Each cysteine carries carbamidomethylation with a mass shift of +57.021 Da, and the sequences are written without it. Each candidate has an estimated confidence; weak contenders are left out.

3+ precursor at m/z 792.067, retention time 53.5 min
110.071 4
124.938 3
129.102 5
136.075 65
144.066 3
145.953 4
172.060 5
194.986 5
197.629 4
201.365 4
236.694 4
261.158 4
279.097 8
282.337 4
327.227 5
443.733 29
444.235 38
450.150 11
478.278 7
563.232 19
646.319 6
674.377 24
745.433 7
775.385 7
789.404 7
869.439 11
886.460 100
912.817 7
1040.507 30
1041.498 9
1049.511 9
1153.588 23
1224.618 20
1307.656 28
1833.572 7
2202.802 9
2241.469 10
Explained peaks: 110.071 [imm H], 129.102 [y1-H2O], 136.075 [imm Y], 144.066 [a1], 172.060 [b1], 279.097 [int YD], 443.733 [y8++], 450.150 [b3], 478.278 [int IVHQ], 563.232 [b4], 674.377 [y6], 775.385 [b6], 789.404 [y7], 869.439 [y8-NH3], 886.460 [y8], 1040.507 [b8], 1049.511 [y9], 1153.588 [b9], 1224.618 [b10], 1307.656 [b11-H2O]
Match: [Acetyl]-EYDLIVHQLATYPDVNNSIK (prob. 0.99)
Matched intensity: 76%; Cleavages seen: 11 of 19; Protein match: Vacuolar protein sorting-associated protein 26A (VPS26A, O75436); Neutral mass: 2373.179 Da

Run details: Sample organism: Homo sapiens. The enzyme used for digestion was trypsin. Peptide fragmentation: HCD.